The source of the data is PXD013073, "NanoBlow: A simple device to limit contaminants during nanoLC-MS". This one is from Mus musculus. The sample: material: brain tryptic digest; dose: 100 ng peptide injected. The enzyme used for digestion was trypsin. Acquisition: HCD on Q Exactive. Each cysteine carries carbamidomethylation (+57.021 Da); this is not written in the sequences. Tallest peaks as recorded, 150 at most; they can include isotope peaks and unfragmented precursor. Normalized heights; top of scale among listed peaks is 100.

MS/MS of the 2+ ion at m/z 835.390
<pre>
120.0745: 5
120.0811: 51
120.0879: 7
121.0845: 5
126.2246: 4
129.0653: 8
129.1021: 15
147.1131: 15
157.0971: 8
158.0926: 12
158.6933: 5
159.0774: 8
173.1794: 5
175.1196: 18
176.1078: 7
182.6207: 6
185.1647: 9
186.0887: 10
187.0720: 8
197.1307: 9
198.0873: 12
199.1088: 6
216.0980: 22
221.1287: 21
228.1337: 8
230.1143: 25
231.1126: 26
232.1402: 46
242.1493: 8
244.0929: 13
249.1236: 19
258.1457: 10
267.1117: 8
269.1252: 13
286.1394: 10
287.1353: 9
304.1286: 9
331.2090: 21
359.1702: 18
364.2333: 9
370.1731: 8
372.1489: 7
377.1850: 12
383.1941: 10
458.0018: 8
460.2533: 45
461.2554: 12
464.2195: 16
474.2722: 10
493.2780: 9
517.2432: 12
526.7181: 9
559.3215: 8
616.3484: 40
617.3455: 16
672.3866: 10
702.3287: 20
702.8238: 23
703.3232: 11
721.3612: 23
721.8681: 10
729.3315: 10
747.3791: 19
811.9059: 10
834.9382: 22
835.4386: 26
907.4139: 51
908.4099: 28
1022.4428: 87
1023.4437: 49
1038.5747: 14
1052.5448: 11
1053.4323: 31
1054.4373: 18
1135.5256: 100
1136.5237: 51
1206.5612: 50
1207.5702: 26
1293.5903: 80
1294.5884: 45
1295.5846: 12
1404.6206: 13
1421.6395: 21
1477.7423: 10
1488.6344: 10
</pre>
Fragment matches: 175.1196 [y1+ +R] | 232.1402 [y2+ +G] | 331.2090 [y3+ +V] | 460.2533 [y4+ +E] | 559.3215 [y5+ +V] | 616.3484 [y6+ +G] | 747.3791 [y7+ +M] | 907.4139 [y8+ +C] | 1022.4428 [y9+ +D] | 1135.5256 [y10+ +L] | 1206.5612 [y11+ +A] | 1293.5903 [y12+ +S] | 1421.6395 [y13+ +Q] | 249.1236 [b2+ +FT] | 377.1850 [b3+ +Q] | 464.2195 [b4+ +S] | 158.0926 [y1-NH3+] | 1404.6206 [y13-NH3+] | 702.3287 [y13-H2O++] | 702.8238 [y13-NH3++] | 231.1126 [b2-H2O+] | 359.1702 [b3-H2O+] | 517.2432 [b5-H2O+] | 221.1287 [a2+] | 129.1021 [internal GV-CO] | 157.0971 [internal GV] | 159.0774 [internal SA] | 198.0873 [internal QS-H2O] | 216.0980 [internal QS] | 230.1143 [internal TQ] | 269.1252 [internal QSA-H2O] | 286.1394 [internal GVE] | 287.1353 [internal QSA] | 120.0811 [immonium F] | 121.0845 [immonium F isotope] | 461.2554 [y4+ isotope] | 703.3232 [y13-NH3++ isotope] | 908.4099 [y8+ isotope] | 1023.4437 [y9+ isotope] | 1136.5237 [y10+ isotope] | 1207.5702 [y11+ isotope] | 1294.5884 [y12+ isotope] | 1295.5846 [y12+ 2nd isotope]
Potential peptides: {"FTQSALDCMGVEVGR": 0.99}
Chemical formula: C69H112N20O24S2
Matched intensity: 72%
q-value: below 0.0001
Protein: Dynactin subunit 1 (Dctn1, O08788)
Location: 752-766
Measured neutral mass: 1668.765 Da
Residues whose order the peaks leave open: F1-T2